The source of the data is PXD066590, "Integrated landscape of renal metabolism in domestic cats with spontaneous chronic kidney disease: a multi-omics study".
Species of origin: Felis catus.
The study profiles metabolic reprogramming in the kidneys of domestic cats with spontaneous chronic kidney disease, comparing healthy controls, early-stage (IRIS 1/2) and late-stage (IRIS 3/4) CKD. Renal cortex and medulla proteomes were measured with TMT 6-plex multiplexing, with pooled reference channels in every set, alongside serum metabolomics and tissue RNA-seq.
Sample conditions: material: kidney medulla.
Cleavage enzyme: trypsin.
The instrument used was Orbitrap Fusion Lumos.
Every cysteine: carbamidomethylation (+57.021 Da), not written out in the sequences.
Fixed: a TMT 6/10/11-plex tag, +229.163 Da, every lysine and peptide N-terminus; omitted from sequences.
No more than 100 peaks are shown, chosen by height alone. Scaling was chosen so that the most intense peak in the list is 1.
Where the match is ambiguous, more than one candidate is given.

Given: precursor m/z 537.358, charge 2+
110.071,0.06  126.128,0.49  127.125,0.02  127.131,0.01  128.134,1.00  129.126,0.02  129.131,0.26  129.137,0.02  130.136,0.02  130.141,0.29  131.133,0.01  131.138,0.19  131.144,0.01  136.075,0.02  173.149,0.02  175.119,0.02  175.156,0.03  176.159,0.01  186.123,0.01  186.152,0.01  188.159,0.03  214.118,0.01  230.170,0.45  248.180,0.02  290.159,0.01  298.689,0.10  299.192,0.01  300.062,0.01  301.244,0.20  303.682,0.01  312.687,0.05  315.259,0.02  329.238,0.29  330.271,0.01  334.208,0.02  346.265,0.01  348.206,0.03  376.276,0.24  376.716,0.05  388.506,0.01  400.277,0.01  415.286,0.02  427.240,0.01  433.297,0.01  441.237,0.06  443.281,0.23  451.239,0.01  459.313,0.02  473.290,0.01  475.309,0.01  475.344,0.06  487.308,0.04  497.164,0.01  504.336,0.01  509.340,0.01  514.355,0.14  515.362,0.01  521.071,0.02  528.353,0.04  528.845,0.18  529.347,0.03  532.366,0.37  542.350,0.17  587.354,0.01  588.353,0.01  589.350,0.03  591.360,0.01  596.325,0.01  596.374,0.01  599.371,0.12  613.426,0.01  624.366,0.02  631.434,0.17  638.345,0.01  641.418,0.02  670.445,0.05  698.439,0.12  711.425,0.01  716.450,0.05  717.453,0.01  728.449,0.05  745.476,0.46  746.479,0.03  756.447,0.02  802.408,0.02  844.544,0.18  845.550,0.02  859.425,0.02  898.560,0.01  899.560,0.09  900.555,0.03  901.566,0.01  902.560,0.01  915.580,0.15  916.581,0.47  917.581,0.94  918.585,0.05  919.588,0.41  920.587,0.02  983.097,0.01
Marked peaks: reporter (126.128); reporter (127.125); reporter (127.131); reporter (128.134); reporter (129.126); reporter (129.131); reporter (129.137); reporter (130.136); reporter (130.141); reporter (131.133); reporter (131.138); reporter (131.144); intact tag (230.170); a1 (301.244); b1 (329.238); y1 (376.276); b2 (400.277); y2-H2O (415.286); y2 (433.297); y3-NH3 (487.308); y3 (504.336); prec-H2O^2 (528.353); prec-NH3^2 (528.845); prec-NH3^2 M+1 (529.347); a5 (613.426); b5 (641.418); a6 (670.445); b6 (698.439); y6-NH3 (728.449); y6 (745.476); y6 M+1 (746.479)
ID: VALGAGK (probable)
Modified residues: only the fixed ones
Monoisotopic mass: 1072.7010 Da
Intensity explained: 50%
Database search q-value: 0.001
Protein: Junctional sarcoplasmic reticulum protein 1 (A0ABI8AS61)
Protein positions: 221-227
Taxon: Felis catus
Precursor neutral mass: 1072.701 Da
Order not shown by the fragments: L3-G4